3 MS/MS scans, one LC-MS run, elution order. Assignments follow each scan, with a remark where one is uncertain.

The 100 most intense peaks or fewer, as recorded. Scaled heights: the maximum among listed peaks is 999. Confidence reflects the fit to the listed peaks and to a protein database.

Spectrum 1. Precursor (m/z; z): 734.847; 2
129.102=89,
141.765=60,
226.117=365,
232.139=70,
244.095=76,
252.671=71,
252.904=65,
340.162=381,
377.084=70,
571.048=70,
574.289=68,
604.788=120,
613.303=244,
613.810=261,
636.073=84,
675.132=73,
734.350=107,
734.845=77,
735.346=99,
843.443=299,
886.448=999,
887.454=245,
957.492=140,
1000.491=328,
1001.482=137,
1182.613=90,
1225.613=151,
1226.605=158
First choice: NEPQNPGANSAR[+0.9840]GR
Match probability: 65%
Peak assignments:
y2 232.139
y9 886.448
y10 1000.491
y12 1225.613
y12^2+ 613.303
b2 244.095
y12-NH3^2+ 604.788
p^2+ 734.845
int(PQ) 226.117
int(PQN) 340.162
y12^2+ isotope 613.810
p^2+ isotope 735.346
y9 isotope 887.454

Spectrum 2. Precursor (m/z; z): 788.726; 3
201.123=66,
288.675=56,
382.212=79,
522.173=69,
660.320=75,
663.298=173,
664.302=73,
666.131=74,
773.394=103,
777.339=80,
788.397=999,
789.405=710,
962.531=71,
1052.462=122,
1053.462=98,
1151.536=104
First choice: VTSSLGDIPVSRVFQ[+0.9840]NPAGC[+57.0215]MK
Match probability: 45%
Could also be: VTSSLGDIPVSRVFQN[+0.9840]PAGC[+57.0215]MK (confidence 10%)
Peak assignments under the best match:
y6 663.298
y7 777.339
b2 201.123
b7 660.320
b8 773.394
y6 isotope 664.302

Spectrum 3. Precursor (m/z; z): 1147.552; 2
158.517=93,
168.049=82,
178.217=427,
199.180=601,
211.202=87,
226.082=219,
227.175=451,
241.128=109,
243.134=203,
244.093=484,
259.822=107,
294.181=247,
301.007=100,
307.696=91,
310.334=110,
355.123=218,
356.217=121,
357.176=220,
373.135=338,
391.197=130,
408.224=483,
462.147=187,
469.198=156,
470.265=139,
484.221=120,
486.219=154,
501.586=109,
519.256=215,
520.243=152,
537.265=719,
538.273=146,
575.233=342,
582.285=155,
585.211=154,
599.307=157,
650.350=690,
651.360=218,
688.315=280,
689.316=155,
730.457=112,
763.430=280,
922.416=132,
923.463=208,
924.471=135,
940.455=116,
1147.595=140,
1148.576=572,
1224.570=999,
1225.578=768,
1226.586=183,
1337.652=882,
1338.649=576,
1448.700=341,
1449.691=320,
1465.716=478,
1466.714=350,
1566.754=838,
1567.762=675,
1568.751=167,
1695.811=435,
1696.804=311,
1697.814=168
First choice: LLENEETQIN[-17.0265]GFC[+57.0215]IIENFK
Match probability: 70%
Peak assignments:
y2 294.181
y3 408.224
y4 537.265
y5 650.350
y6 763.430
y7 923.463
y11 1337.652
y12 1465.716
y13 1566.754
y14 1695.811
b2 227.175
b3 356.217
b4 470.265
b5 599.307
b11 1224.570
y3-NH3 391.197
y4-H2O 519.256
y4-NH3 520.243
a2 199.180
int(EN-H2O) 226.082
int(LE) 243.134
int(EN) 244.093
int(ENE-H2O) 355.123
int(LEN) 357.176
int(ENE) 373.135
int(LENE) 486.219
y4 isotope 538.273
y7 isotope 924.471
b11 isotope 1225.578
b11 2nd isotope 1226.586
y11 isotope 1338.649
y12 isotope 1466.714
y13 isotope 1567.762
y14 isotope 1696.804
y14 2nd isotope 1697.814

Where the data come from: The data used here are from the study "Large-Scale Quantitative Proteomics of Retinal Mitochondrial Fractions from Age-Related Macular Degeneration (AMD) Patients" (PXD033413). Material from Homo sapiens was analysed. Experimental condition: material: retinal pigment epithelium, organelle-enriched fraction; clinical group: no AMD (Minnesota Grading System stage 1). Proteolytic enzyme: trypsin. Data were collected on Orbitrap Fusion Lumos.